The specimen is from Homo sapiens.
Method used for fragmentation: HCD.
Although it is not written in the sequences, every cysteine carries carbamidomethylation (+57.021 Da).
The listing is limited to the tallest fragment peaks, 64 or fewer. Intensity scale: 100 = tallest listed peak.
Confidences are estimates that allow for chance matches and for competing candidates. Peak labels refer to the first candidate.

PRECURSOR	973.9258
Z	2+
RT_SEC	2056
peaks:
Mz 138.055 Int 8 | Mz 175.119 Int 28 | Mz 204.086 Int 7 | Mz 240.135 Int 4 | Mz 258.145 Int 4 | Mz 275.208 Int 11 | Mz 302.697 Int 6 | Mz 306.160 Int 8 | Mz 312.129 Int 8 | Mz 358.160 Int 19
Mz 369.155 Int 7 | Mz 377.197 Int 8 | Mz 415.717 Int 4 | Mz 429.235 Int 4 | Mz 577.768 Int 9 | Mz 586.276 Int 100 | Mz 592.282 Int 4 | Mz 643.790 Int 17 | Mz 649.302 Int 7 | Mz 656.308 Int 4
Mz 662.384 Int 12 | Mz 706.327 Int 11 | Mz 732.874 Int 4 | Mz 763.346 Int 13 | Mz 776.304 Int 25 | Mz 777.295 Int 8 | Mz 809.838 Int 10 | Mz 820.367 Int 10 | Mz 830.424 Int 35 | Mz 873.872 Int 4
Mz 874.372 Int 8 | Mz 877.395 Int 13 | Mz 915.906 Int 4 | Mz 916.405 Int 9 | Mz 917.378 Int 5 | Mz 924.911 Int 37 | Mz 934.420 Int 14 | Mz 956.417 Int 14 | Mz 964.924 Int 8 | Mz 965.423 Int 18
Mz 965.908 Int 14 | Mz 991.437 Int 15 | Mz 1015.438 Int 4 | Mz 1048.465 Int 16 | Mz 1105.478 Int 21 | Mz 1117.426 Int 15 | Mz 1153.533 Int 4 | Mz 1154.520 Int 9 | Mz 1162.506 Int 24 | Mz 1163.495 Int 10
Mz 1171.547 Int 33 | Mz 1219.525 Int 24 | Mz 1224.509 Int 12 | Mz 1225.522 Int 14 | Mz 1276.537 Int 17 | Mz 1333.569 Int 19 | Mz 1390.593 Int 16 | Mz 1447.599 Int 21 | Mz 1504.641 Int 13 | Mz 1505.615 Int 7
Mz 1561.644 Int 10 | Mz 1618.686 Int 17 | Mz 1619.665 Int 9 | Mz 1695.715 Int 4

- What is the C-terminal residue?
  Arginine, written R.

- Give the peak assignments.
  y1 +R = 175.119, y2 +M = 306.160, y3 +A = 377.197, y6 +GGT = 592.282, y7 +G = 649.302, y8 +G = 706.327, y9 +G = 763.346, y10 +G = 820.367, y11 +G = 877.395, y12 +G = 934.420, y13 +G = 991.437, y14 +G = 1048.465, y15 +G = 1105.478, y16 +G = 1162.506, y17 +G = 1219.525, y18 +G = 1276.537, y19 +G = 1333.569, y20 +G = 1390.593, y21 +G = 1447.599, y22 +G = 1504.641, y23 +G = 1561.644, y24 +G = 1618.686, y24^2 = 809.838, y26^2 +GA = 873.872, y27^2 +S = 917.378, b3 +ISG = 258.145, b15 = 956.417, y12-18 = 916.405, b3-18 = 240.135, p-18^2 = 964.924, p-17^2 = 965.423, y26^2 iso1 = 874.372

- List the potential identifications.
  ISGAGGGGGGGGGGGGGGGGGGGGTAMR
Est. probability: 99%
Other candidates: none

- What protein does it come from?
  Calpain small subunit 1 (CAPNS1, P04632), residues 33 to 60.